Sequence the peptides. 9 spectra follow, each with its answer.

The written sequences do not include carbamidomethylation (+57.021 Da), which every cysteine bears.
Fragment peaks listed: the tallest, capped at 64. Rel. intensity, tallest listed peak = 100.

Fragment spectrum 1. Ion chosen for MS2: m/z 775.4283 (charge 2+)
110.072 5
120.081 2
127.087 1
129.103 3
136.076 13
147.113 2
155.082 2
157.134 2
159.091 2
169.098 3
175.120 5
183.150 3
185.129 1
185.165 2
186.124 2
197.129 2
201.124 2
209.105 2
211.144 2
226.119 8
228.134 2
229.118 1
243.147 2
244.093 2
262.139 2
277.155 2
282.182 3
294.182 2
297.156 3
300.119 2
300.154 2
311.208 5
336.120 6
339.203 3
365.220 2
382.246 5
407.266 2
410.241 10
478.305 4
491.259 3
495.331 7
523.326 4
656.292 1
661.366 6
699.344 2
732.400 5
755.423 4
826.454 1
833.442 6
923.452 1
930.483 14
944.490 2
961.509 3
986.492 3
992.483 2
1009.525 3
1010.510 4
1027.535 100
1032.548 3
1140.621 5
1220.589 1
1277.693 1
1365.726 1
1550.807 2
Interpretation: AIGPALPPGAGTWVSR (0.90)
PTMs: none
Precursor error: +0.5 ppm
Bonds covered: 6 of 15
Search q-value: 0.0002
Protein: ABC-2 family transporter protein (SRIMR7_32620, A0ABY3ZAV4)
Peaks accounted for: 127.087 int. GP-CO | 155.082 int. GP | 157.134 a2 | 159.091 Imm-W | 169.098 int. PA | 175.120 y1 | 183.150 int. LP-CO | 185.129 b2 | 211.144 int. LP | 226.119 int. GPA | 282.182 int. PAL | 311.208 a4 | 339.203 b4 | 365.220 int. LPPG | 382.246 a5 | 410.241 b5 | 495.331 a6 | 523.326 b6 | 930.483 y9 | 1009.525 y10-H2O | 1010.510 y10-NH3 | 1027.535 y10 | 1140.621 y11 | 1365.726 y14

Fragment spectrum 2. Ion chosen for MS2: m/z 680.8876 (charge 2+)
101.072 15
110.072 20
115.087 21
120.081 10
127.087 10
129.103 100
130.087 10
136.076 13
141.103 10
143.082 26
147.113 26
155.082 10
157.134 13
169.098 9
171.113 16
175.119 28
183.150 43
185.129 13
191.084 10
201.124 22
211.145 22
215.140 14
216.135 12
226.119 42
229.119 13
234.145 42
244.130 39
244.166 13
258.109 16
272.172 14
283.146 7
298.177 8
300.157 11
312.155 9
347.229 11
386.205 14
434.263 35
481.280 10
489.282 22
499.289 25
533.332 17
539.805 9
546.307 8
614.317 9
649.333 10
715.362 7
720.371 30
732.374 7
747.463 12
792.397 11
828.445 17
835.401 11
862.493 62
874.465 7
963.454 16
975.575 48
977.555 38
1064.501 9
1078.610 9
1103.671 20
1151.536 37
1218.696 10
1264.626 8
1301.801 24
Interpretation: AADKIDTIVSLSK (0.99)
PTMs: none
Precursor error: -0.2 ppm
Bonds covered: 11 of 12
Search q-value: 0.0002
Protein: Glycine--tRNA ligase (glyQS, A0ABY3Z8X4)
Peaks accounted for: 115.087 a2 | 129.103 y1-H2O | 130.087 y1-NH3 | 143.082 b2 | 147.113 y1 | 216.135 y2-H2O | 234.145 y2 | 258.109 b3 | 347.229 y3 | 386.205 b4 | 434.263 y4 | 481.280 b5-H2O | 499.289 b5 | 533.332 y5 | 614.317 b6 | 715.362 b7 | 747.463 y7 | 828.445 b8 | 862.493 y8 | 975.575 y9 | 1103.671 y10 | 1218.696 y11

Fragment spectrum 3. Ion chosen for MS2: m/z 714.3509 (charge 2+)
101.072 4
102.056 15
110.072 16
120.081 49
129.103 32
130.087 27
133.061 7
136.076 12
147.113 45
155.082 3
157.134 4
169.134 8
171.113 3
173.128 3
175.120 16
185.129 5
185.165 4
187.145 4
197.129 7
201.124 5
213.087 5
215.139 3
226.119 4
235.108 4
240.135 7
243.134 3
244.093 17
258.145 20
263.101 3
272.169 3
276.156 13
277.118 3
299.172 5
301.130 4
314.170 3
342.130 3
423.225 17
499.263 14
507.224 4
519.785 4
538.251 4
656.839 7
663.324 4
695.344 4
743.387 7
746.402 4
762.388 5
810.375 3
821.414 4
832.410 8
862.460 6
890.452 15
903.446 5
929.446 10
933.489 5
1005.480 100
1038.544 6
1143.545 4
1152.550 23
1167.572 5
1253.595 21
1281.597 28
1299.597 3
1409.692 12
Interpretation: DQVRPFFDFEK (0.99)
PTMs: none
Precursor error: -0.6 ppm
Bonds covered: 8 of 10
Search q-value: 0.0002
Protein: Tyrosine--tRNA ligase (tyrS, A0ABY3Z915)
Peaks accounted for: 101.072 Imm-Q | 102.056 Imm-E | 120.081 Imm-F | 129.103 y1-H2O | 130.087 y1-NH3 | 147.113 y1 | 235.108 int. FD-CO | 244.093 b2 | 258.145 y2-H2O | 263.101 int. FD | 276.156 y2 | 277.118 int. FE | 423.225 y3 | 499.263 b4 | 507.224 int. PFFD | 538.251 y4 | 656.839 y10++ | 743.387 b6 | 862.460 a7 | 890.452 b7 | 929.446 y7 | 1005.480 b8 | 1152.550 b9 | 1167.572 y9-NH3 | 1253.595 a10 | 1281.597 b10

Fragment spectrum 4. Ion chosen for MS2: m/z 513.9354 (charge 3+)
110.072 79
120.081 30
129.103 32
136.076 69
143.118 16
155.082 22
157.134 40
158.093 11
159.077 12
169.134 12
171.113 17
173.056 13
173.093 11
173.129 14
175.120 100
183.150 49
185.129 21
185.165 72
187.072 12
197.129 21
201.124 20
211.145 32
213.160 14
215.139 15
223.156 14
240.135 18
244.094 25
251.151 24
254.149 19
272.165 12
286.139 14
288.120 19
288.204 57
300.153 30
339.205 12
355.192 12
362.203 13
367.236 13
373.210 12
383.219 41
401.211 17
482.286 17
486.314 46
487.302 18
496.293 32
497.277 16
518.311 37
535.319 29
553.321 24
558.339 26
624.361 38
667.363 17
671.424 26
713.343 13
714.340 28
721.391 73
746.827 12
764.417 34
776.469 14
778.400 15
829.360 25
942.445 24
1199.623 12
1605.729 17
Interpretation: LVGTVQLDHTDWR (0.90)
PTMs: none
Precursor error: +0.1 ppm
Bonds covered: 5 of 12
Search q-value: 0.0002
Protein: Ribosomal-protein-L7/L12-serine acetyltransferase (SRIMR7_33990, A0ABY3ZFF3)
Peaks accounted for: 110.072 Imm-H | 158.093 y1-NH3 | 175.120 y1 | 185.165 a2 | 213.160 b2 | 714.340 y5 | 829.360 y6 | 942.445 y7

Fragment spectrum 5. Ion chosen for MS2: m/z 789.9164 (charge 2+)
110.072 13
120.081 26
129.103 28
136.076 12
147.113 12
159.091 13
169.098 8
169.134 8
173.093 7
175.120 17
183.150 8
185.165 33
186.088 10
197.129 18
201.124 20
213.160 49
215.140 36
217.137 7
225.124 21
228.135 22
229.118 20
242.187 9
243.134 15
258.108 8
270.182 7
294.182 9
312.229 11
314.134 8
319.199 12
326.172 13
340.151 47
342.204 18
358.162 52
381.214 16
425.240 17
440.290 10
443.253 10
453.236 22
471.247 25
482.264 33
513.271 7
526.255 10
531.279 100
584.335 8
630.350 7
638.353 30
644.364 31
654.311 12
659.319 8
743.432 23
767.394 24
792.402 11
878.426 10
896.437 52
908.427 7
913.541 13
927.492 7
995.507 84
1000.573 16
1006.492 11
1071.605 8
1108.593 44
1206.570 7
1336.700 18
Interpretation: ELDLLVEEGVTSFK (0.99)
PTMs: none
Precursor error: -0.4 ppm
Bonds covered: 11 of 13
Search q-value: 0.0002
Protein: D-hydantoinase (SRIMR7_07385, A0ABY3Z0B3)
Peaks accounted for: 120.081 Imm-F | 129.103 y1-H2O | 147.113 y1 | 185.165 int. LV-CO | 201.124 int. VT | 213.160 int. LV | 215.140 a2 | 225.124 b2-H2O | 229.118 int. LD | 243.134 b2 | 294.182 y2 | 340.151 b3-H2O | 342.204 int. LDL | 358.162 b3 | 381.214 y3 | 443.253 a4 | 453.236 b4-H2O | 471.247 b4 | 482.264 y4 | 584.335 b5 | 638.353 y6 | 767.394 y7 | 878.426 y8-H2O | 896.437 y8 | 995.507 y9 | 1108.593 y10 | 1336.700 y12

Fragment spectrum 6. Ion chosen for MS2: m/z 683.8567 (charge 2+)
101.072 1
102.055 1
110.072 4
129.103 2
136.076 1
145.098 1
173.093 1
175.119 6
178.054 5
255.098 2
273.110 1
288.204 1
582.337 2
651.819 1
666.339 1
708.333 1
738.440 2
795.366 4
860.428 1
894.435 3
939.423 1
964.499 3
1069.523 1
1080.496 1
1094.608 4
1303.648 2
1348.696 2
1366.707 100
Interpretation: [Acetyl]-TELGGERPGGPVR (0.90)
PTMs: acetylation on the N-terminus
Precursor error: -0.9 ppm
Bonds covered: 4 of 12
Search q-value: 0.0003
Protein: Transcriptional regulatory protein DegU (degU5, A0ABY3YXV0)
Peaks accounted for: 102.055 Imm-E | 175.119 y1 | 255.098 b2-H2O | 273.110 b2 | 582.337 y6 | 738.440 y7 | 964.499 y10-NH3 | 1094.608 y11 | 1366.707 p

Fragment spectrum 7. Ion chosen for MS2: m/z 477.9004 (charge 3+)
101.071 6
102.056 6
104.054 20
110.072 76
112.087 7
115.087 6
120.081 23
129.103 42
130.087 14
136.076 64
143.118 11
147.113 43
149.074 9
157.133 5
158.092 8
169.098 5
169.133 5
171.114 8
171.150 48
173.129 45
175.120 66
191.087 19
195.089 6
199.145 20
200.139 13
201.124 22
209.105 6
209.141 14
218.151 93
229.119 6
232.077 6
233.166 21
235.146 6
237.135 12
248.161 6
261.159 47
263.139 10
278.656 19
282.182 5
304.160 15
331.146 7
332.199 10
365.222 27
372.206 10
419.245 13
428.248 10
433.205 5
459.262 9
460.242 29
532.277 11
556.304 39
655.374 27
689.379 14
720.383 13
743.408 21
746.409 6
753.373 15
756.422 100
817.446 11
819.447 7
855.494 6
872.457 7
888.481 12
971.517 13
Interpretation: YDAGHGSLVVEER (0.90)
PTMs: none
Precursor error: +0.3 ppm
Bonds covered: 5 of 12
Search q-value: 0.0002
Protein: Prolyl endopeptidase (SRIMR7_18080, A0ABY3Z171)
Peaks accounted for: 102.056 Imm-E | 110.072 Imm-H | 112.087 Imm-R-NH3 | 136.076 Imm-Y | 158.092 y1-NH3 | 175.120 y1 | 304.160 y2 | 433.205 y3 | 532.277 y4 | 888.481 y8

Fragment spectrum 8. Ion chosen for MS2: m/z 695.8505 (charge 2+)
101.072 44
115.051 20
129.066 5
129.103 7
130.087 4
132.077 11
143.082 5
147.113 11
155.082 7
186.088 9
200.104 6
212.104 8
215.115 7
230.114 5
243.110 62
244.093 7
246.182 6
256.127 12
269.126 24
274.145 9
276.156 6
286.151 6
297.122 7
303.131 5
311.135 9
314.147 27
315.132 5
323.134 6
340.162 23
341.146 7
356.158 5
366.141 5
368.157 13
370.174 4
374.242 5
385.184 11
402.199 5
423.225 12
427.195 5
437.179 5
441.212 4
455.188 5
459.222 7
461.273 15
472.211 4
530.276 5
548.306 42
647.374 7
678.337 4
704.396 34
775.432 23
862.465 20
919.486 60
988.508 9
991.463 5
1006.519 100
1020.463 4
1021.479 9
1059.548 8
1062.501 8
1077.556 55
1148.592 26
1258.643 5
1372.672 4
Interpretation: GGQAASGSAGVSSQVK (0.99)
PTMs: none
Precursor error: +1.2 ppm
Bonds covered: 14 of 15
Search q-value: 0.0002
Protein: Phosphate-binding protein (pstS1, A0ABY3Z5U7)
Peaks accounted for: 101.072 Imm-Q | 115.051 b2 | 129.066 int. AG | 129.103 y1-H2O | 130.087 y1-NH3 | 143.082 int. AA | 147.113 y1 | 186.088 int. GQ | 200.104 int. QA | 212.104 int. AAS-H2O | 215.115 a3 | 230.114 int. AAS | 243.110 b3 | 246.182 y2 | 286.151 a4 | 297.122 b4-NH3 | 303.131 int. SSQ | 314.147 b4 | 368.157 b5-NH3 | 374.242 y3 | 385.184 b5 | 402.199 int. VSSQ | 423.225 y9-NH3++ | 455.188 b6-NH3 | 461.273 y4 | 530.276 y12-H2O++ | 548.306 y5 | 647.374 y6 | 704.396 y7 | 775.432 y8 | 862.465 y9 | 919.486 y10 | 988.508 y11-H2O | 1006.519 y11 | 1059.548 y12-H2O | 1077.556 y12 | 1148.592 y13 | 1258.643 y14-H2O

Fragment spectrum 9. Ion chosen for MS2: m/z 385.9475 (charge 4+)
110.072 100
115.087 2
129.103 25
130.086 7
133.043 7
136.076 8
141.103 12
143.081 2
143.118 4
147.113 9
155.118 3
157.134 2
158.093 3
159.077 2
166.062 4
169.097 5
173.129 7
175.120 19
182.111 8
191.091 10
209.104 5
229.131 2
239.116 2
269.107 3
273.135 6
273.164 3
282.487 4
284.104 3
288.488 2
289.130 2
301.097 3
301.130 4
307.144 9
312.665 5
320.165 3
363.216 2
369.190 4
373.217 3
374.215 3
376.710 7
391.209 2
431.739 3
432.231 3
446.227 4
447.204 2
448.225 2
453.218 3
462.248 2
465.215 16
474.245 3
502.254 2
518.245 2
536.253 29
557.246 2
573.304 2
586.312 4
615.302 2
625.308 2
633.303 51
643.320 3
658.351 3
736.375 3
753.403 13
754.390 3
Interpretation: KAAHTVYHPAGTCK (0.90)
PTMs: only the fixed ones
Precursor error: -0.5 ppm
Bonds covered: 5 of 13
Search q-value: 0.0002
Protein: Choline oxidase (codA, A0ABY3YZV9)
Peaks accounted for: 110.072 Imm-H | 115.087 int. AA-CO | 129.103 y1-H2O | 130.086 y1-NH3 | 133.043 Imm-C(cam) | 136.076 Imm-Y | 141.103 int. PA-CO | 143.081 int. AA | 147.113 y1 | 159.077 int. GT | 169.097 int. PA | 209.104 int. AH | 239.116 int. HT | 273.135 int. YH-CO | 301.130 int. YH | 307.144 y2 | 391.209 b4-NH3 | 446.227 b8-NH3++ | 447.204 y4-H2O | 465.215 y4 | 518.245 y5-H2O | 536.253 y5 | 633.303 y6 | 753.403 b7-H2O | 754.390 b7-NH3

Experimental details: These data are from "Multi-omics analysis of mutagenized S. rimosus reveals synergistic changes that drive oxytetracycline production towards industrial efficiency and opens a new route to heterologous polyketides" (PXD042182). Biological source: Streptomyces rimosus subsp. rimosus. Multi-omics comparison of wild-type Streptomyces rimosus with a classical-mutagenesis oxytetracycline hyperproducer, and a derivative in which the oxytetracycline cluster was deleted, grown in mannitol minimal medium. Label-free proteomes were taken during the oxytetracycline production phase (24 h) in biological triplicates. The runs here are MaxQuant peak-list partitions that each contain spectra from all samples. The enzyme used for digestion was trypsin. The spectra were recorded on Q Exactive HF. Fragments with a clear isotope pattern were recalculated as singly charged ions.